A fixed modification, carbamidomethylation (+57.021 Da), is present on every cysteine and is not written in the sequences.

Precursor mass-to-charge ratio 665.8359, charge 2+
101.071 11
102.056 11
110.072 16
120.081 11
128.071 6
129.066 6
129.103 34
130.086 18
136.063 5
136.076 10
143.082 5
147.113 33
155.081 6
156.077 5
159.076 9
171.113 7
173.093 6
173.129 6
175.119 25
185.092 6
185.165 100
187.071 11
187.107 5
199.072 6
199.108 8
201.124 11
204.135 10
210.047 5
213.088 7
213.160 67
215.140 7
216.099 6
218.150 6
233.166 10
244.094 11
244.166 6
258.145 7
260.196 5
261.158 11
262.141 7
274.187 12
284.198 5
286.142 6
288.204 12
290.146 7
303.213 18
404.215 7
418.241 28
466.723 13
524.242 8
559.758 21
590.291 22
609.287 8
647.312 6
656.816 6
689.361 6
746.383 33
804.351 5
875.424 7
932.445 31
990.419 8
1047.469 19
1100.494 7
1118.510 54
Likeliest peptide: LVADGEGVGDDRK
Match probability: 0.99
Molecular formula: C54H91N17O22 | Calculated monoisotopic mass: 1329.6525 Da | Precursor error: +3.6 ppm | Share of listed intensity explained: 66% | Bond coverage: 11 of 12 | Protein: THO complex subunit 7 homolog (thoc-7, Q9U3S3) | Residues: 10-22 | Order not shown by the fragments: G9-D10
Peaks accounted for:
101.071 11 n/a
102.056 11 imm E
110.072 16 n/a
120.081 11 n/a
128.071 6 n/a
129.066 6 n/a
129.103 34 y1-H2O
130.086 18 y1-NH3
136.063 5 n/a
136.076 10 n/a
143.082 5 n/a
147.113 33 y1
155.081 6 n/a
156.077 5 n/a
159.076 9 int AD-CO
171.113 7 int VA
173.093 6 n/a
173.129 6 n/a
175.119 25 n/a
185.092 6 n/a
185.165 100 a2
187.071 11 int AD
187.107 5 n/a
199.072 6 n/a
199.108 8 n/a
201.124 11 n/a
204.135 10 n/a
210.047 5 n/a
213.088 7 n/a
213.160 67 b2
215.140 7 n/a
216.099 6 n/a
218.150 6 n/a
233.166 10 n/a
244.094 11 int ADG
244.166 6 n/a
258.145 7 n/a
260.196 5 n/a
261.158 11 n/a
262.141 7 n/a
274.187 12 n/a
284.198 5 b3
286.142 6 int VAD
288.204 12 n/a
290.146 7 n/a
303.213 18 y2
404.215 7 n/a
418.241 28 y3
466.723 13 y9²⁺
524.242 8 y10²⁺
559.758 21 y11²⁺
590.291 22 y5
609.287 8 y12²⁺
647.312 6 n/a
656.816 6 n/a
689.361 6 y6
746.383 33 y7
804.351 5 n/a
875.424 7 y8
932.445 31 y9
990.419 8 n/a
1047.469 19 y10
1100.494 7 y11-H2O
1118.510 54 y11

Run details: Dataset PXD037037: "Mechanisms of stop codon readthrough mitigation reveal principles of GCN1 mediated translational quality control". Species in the dataset: Caenorhabditis elegans and Homo sapiens. Digested with trypsin. Instrument = Q Exactive HF; fragmentation = HCD.